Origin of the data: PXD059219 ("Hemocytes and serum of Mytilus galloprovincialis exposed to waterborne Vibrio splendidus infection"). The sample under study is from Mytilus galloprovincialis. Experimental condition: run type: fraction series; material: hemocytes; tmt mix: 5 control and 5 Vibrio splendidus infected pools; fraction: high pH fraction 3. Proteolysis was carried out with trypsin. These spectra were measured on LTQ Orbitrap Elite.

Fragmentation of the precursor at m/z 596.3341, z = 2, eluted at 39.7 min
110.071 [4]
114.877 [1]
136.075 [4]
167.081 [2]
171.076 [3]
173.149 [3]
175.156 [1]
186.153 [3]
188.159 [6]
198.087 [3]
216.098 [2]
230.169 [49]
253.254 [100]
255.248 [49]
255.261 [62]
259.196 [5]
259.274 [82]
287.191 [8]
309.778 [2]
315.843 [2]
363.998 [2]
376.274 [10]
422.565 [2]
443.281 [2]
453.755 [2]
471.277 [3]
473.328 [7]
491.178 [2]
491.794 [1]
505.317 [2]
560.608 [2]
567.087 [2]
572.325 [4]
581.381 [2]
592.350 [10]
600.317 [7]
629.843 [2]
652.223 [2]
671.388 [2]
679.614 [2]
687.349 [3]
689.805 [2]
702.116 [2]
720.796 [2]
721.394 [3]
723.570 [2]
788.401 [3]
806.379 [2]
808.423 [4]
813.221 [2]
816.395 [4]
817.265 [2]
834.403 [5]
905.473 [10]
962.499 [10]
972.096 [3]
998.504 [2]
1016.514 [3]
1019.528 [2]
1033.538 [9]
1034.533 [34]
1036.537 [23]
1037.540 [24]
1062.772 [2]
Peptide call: [TMT6plex]-GPSESEK[TMT6plex] (90%)
Modified residues: a TMT 6/10/11-plex tag on the N-terminus and a TMT 6/10/11-plex tag on K7; Chemical formula: C45[13C]8H88N10[15N]2O18; Calculated monoisotopic mass: 1190.6549 Da; Error: -1.0 ppm; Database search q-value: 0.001; Protein: SH3 domain-containing protein (MGAL_10B074270, A0A8B6F175); Position in protein: 169-175; Precursor neutral mass: 1190.654 Da; Order taken from the database: none
Peak annotations:
  230.169 cleaved tag
  259.196 a1
  287.191 b1
  376.274 y1
  443.281 a3
  471.277 b3
  505.317 y2
  572.325 a4
  592.350 y3
  600.317 b4
  687.349 b5
  721.394 y4
  788.401 a6
  808.423 y5
  816.395 b6
  905.473 y6